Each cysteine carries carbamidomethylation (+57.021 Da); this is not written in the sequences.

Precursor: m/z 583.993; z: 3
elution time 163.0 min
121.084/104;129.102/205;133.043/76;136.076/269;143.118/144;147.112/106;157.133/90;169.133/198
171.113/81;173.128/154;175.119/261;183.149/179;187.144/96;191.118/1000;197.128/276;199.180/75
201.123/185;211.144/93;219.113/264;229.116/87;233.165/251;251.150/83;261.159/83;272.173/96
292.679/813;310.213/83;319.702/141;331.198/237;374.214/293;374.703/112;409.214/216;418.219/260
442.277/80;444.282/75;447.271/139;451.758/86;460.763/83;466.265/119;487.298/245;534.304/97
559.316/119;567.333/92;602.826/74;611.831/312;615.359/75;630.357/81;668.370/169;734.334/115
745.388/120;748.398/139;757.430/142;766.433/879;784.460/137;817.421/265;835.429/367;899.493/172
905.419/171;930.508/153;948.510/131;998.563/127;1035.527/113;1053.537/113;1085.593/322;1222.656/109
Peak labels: 175.119 -> y1 | 374.214 -> y3 | 487.298 -> y4 | 292.679 -> y5²⁺ | 784.460 -> y7 | 899.493 -> y8 | 998.563 -> y9 | 1085.593 -> y10 | 1222.656 -> y11 | 611.831 -> y11²⁺ | 668.370 -> y12²⁺ | 766.433 -> y14²⁺ | 219.113 -> b2 | 1053.537 -> b10 | 602.826 -> y11-H2O²⁺ | 757.430 -> y14-H2O²⁺ | 1035.527 -> b10-H2O | 191.118 -> a2 | 169.133 -> internal-PV-CO | 173.128 -> internal-SL-CO | 183.149 -> internal-LP-CO | 197.128 -> internal-PV | 201.123 -> internal-SL | 211.144 -> internal-LP | 251.150 -> internal-IH | 310.213 -> internal-PVI | 447.271 -> internal-PVIH | 534.304 -> internal-PVIHS
Leading candidate: AFPVIHSVDSLPLAQR (very strong, 99%)
Molecular formula: C80H128N22O22
Monoisotopic mass: 1748.9574 Da
Matched intensity: 58%
Backbone bonds with an ion: 12 of 15
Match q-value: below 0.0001
Neutral mass: 1748.957 Da
Order taken from the database: A1-F2, P3-V4, A14-Q15

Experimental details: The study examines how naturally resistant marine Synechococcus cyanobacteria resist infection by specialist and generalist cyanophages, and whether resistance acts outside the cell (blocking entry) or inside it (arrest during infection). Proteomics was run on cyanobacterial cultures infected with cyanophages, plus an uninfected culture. Recorded for this sample: organism: Synechococcus; treatment: cyanophage infection. Proteolysis was carried out with trypsin. Mass spectrometer: Q Exactive. Fragmentation method: HCD.